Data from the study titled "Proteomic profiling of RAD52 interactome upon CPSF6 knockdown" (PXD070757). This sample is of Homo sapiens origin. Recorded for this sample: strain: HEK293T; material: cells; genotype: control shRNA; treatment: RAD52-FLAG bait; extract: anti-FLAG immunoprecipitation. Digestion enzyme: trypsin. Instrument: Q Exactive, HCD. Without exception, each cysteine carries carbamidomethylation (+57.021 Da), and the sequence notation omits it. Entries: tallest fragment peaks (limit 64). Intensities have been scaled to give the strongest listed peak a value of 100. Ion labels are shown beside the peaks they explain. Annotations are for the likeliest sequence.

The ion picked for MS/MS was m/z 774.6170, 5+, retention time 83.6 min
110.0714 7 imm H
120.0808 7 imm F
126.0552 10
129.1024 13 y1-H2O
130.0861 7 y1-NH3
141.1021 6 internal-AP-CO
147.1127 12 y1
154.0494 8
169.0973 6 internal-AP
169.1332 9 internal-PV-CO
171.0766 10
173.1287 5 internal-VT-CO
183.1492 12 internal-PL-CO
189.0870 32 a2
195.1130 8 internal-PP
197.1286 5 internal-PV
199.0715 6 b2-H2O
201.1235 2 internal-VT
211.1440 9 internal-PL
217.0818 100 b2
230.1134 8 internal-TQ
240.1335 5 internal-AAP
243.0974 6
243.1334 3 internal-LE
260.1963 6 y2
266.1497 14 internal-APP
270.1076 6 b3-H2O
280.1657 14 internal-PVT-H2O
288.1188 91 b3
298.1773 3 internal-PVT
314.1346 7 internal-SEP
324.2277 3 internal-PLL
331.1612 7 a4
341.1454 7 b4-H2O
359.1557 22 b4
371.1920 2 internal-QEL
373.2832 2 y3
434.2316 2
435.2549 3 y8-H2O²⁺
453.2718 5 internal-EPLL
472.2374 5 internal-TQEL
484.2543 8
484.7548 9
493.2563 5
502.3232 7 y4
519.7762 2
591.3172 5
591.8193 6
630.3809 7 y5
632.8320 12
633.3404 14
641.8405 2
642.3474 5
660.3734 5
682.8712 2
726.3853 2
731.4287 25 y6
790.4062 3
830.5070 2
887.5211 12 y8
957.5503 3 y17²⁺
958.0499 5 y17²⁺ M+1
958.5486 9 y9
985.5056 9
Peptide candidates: {"SEAAPPAPPVTHSTPVTVSEPLLEKDFLAGVTQELIK": "90%"}
Mods: none; Formula: C175H282N42O56; Calculated mass: 3868.0510 Da; Intensity explained: 80%; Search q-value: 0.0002; Organism: Homo sapiens; Neutral mass: 3868.049 Da; Order not shown by the fragments: S1-E2, P5-E20, P21-L28, G30-V31